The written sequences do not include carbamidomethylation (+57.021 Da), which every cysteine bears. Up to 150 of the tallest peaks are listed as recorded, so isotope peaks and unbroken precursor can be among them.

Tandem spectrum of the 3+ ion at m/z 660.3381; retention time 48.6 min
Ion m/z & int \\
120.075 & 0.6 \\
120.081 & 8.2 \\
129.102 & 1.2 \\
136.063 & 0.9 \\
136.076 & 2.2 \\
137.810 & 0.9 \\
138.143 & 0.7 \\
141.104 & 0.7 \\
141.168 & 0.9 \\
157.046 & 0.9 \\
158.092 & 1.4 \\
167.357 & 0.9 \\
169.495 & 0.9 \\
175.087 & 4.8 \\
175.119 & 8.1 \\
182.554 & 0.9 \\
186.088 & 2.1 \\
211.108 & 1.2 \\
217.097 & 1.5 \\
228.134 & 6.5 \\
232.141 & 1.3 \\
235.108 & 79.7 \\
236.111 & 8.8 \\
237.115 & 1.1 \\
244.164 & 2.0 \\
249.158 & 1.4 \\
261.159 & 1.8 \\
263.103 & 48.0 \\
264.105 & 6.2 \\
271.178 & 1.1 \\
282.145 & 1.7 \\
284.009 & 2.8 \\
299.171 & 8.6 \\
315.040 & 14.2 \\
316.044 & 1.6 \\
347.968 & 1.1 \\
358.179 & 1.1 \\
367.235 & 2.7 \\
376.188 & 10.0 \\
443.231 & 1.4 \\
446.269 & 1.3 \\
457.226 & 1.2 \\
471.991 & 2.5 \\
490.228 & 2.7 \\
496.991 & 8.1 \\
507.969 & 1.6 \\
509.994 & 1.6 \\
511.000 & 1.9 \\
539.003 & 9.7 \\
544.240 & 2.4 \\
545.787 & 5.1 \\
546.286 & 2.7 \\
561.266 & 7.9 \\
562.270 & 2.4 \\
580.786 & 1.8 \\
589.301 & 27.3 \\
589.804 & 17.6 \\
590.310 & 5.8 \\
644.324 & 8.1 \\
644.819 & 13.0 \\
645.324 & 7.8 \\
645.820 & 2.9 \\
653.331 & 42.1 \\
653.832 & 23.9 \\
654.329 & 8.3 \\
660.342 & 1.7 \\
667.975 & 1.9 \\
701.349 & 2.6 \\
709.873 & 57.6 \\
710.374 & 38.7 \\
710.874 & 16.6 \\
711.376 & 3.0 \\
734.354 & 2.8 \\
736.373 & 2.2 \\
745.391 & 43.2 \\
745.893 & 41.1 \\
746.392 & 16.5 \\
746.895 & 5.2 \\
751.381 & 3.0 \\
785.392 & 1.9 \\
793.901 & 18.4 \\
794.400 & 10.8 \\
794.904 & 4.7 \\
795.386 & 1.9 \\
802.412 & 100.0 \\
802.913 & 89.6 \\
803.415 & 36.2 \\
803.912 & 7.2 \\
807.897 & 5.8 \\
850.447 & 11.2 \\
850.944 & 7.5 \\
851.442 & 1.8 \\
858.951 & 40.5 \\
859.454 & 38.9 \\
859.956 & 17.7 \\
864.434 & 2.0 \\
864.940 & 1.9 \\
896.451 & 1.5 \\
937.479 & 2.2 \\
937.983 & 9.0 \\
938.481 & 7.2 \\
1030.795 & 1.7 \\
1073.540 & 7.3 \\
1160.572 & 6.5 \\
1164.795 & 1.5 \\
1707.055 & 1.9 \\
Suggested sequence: DFLNALQSPIEYQRRE (0.99)
Elemental formula: C87H135N25O28 | Theoretical neutral mass: 1977.9908 Da | Mass error: +0.8 ppm | Explained intensity: 80% | Backbone bonds with an ion: 8 of 15 | Organism: Homo sapiens | Order not fixed by the main ion series: D1-F2, P9-E11, Y12-E16
Marked peaks: imm(F) (120.081), imm(Y) (136.076), int. NA-CO (158.092), int. NA (186.088), int. LN (228.134), a2 (235.108), a2 isotope (236.111), a2 2nd isotope (237.115), int. FL (261.159), b2 (263.103), b2 isotope (264.105), int. LNA (299.171), b3-H2O (358.179), b3 (376.188), y3-NH3 (443.231), b4 (490.228), b5-NH3 (544.240), y8++ (545.787), y8++ isotope (546.286), b5 (561.266), b5 isotope (562.270), y9-NH3++ (580.786), y9++ (589.301), y9++ isotope (589.804), y9++ 2nd isotope (590.310), y10-H2O++ (644.324), y10-NH3++ (644.819), y10-NH3++ isotope (645.324), y10-NH3++ 2nd isotope (645.820), y10++ (653.331), y10++ isotope (653.832), y10++ 2nd isotope (654.329), parent+++ (660.342), y11++ (709.873), y11++ isotope (710.374), y11++ 2nd isotope (710.874), y11++ 3rd isotope (711.376), y5-NH3 (734.354), y12++ (745.391), y12++ isotope (745.893), y12++ 2nd isotope (746.392), y12++ 3rd isotope (746.895), y5 (751.381), b7-NH3 (785.392), y13-NH3++ (793.901), y13-NH3++ isotope (794.400), y13-NH3++ 2nd isotope (794.904), b7 (802.412), b7 isotope (803.415), y14-NH3++ (850.447), y14-NH3++ isotope (850.944), y14-NH3++ 2nd isotope (851.442), y14++ (858.951), y14++ isotope (859.454), y14++ 2nd isotope (859.956), y8-NH3 (1073.540), y9-NH3 (1160.572)

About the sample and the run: Derived from Homo sapiens. Tandem mass spectra were obtained by HCD.